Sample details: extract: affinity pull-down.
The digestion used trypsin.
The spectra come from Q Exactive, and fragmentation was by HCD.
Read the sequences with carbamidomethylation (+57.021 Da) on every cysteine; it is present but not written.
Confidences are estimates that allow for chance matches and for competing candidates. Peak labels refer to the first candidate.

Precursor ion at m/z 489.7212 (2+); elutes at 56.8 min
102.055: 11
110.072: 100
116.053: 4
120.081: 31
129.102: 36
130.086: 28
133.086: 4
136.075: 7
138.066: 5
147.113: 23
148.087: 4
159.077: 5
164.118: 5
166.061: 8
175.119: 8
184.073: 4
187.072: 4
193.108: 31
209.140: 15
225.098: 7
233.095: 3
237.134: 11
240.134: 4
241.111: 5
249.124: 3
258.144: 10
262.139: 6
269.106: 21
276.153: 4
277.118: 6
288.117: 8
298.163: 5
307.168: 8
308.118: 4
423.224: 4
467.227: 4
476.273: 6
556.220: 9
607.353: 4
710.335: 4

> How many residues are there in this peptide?
8 residues in total.

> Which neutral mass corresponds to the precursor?
977.428 Da, i.e. (m/z − 1.00728) × 2.

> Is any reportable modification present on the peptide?
None.

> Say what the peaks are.
147.113 y_1
276.153 y_2
423.224 y_3
710.335 y_6
269.106 b_2
556.220 b_5
129.102 y_1-18
130.086 y_1-17
258.144 y_2-18
241.111 a_2
159.077 int(TG)
187.072 int(GE)
233.095 int(MT)
249.124 int(EF-28)
277.118 int(EF)
288.117 int(TGE)
102.055 imm(E)
110.072 imm(H)
120.081 imm(F)

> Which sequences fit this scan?
* HMTGEFEK: firm, 98%

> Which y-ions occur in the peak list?
y1, y2, y3 and y6.

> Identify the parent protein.
GTP-binding nuclear protein Ran (Ran, Q9VZ23), residues 30 to 37.